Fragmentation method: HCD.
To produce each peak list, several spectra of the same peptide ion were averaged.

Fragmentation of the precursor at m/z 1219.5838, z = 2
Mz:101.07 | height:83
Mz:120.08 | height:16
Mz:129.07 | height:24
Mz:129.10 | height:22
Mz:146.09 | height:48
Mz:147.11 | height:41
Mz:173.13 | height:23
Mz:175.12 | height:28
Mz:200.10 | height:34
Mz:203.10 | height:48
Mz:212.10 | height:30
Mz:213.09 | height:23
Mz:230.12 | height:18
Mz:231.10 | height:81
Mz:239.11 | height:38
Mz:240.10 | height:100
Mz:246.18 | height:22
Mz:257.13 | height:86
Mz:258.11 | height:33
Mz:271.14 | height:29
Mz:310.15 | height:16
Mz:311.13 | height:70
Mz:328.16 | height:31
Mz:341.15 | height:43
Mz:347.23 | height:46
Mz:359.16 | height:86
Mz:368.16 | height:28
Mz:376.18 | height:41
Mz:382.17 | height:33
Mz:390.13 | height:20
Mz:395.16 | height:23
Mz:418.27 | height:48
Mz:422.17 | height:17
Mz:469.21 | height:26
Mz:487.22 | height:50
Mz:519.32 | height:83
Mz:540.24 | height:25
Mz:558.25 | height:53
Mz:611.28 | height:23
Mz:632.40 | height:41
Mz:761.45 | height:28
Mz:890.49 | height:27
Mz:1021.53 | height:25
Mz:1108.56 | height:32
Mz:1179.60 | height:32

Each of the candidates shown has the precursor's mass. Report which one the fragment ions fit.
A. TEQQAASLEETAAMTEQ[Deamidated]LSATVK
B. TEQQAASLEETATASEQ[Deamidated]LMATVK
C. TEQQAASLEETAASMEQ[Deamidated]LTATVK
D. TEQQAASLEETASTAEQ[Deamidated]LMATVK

C, that is, TEQQAASLEETAASMEQ[Deamidated]LTATVK. Matched b and y ions per candidate: 10 for A, 9 for B, 15 for C and 9 for D.

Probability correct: 99%
Peak annotations: 101.07: imm. Q, 129.10: y1-H2O+, 147.11: y1+, 200.10: internal QA, 203.10: a2+, 212.10: internal AAS-H2O, 213.09: b2-H2O+, 230.12: internal AAS, 231.10: b2+, 240.10: internal EQ-H2O, 246.18: y2+, 257.13: internal QQ, 258.11: internal EQ, 271.14: internal QAA, 328.16: internal QQA, 341.15: b3-H2O+, 347.23: y3+, 359.16: b3+, 390.13: internal MEQ[Deamidated], 418.27: y4+, 469.21: b4-H2O+, 487.22: b4+, 519.32: y5+, 540.24: b5-H2O+, 558.25: b5+, 611.28: b6-H2O+, 632.40: y6+, 761.45: y7+, 890.49: y8+, 1021.53: y9+, 1108.56: y10+, 1179.60: y11+